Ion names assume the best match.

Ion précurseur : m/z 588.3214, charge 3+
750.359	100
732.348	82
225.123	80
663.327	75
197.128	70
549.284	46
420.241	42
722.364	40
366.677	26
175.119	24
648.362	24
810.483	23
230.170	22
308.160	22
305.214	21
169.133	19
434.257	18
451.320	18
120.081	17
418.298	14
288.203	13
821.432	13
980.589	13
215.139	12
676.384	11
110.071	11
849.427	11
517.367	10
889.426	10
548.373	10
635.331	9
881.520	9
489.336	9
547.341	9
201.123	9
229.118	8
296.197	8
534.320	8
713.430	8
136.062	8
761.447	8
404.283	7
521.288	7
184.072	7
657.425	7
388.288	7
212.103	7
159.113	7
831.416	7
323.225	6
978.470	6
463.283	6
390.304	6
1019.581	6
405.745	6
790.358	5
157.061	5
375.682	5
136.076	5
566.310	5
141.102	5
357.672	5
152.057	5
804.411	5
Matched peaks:
175.119: y(1)
288.203: y(2)
305.214: cleaved tag
463.283: b(2)
534.320: b(3)
648.362: b(4)
761.447: b(5)
790.358: y(6)
889.426: y(7)
Match: [TMTpro]-SAANLIVEEEDLR
Conf.: high, 90%
PTMs: a TMTpro tag on the N-terminus
Formula: C69[13C]7H128N18[15N]2O27
Calculated mass: 1761.9433 Da
Mass error: -0.5 ppm
Intensity explained: 11%
Protein: Titin (TTN, Q8WZ42)
Position in protein: 13650-13662
Organism: Homo sapiens
Measured neutral mass: 1761.942 Da

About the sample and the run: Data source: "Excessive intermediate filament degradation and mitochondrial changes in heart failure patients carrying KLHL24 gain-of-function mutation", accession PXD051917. The sample originates from Homo sapiens. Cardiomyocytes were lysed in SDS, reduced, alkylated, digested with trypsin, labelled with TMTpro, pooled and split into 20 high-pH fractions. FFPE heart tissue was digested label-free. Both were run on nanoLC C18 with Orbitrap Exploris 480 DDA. Proteins were proteolysed with trypsin. The peptide ions were fragmented by HCD; the mass spectrometer was Orbitrap Exploris 480.